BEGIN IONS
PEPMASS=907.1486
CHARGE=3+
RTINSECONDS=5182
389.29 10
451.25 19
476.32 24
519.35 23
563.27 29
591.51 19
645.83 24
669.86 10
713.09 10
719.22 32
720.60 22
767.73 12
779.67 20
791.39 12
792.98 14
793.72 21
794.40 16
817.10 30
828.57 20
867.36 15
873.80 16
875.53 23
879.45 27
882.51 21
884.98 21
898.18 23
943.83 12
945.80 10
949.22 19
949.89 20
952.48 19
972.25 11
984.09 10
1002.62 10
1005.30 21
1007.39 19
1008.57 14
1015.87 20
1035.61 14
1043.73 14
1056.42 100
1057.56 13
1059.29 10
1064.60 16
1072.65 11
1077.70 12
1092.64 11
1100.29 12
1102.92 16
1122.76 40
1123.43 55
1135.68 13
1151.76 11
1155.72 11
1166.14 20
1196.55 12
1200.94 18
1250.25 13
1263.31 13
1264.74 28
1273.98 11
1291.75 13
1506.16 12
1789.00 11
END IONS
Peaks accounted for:
  1056.42 b17-H2O++
  1122.76 b18++
  719.22 b10++
  476.32 y4
  828.57 b12++
  1166.14 b19++
  1015.87 b16++
  1007.39 y9
  591.51 y5
  1064.60 y10
  792.98 b11++
  1008.57 y9 13C
  1135.68 y11
  791.39 y7
  389.29 y3
ID: [+304.2071]-NLVMTSLNLFFAGSETVS[+27.9949]STLR
P(correct): 20%
Could also be: [+304.2071]-NLVMTSLNLFFAGSET[+27.9949]VSSTLR (confidence 15%)
Precursor neutral mass: 2718.424 Da

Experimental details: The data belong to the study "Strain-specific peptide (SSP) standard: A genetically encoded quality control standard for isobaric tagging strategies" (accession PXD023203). The origin of the sample is Mus musculus. Sample details: material: liver; mixed channels: liver from 8 mouse strains (129S1/SvImJ, A/J, C57BL/6J, CAST/EiJ, NOD/ShiLtJ, NZO/HlLtJ, PWK/PhJ, WSB/EiJ). Digestion: trypsin. Spectra were acquired by CID fragmentation; the instrument was Orbitrap Eclipse. The fragment scans are low resolution (about ±0.5 m/z).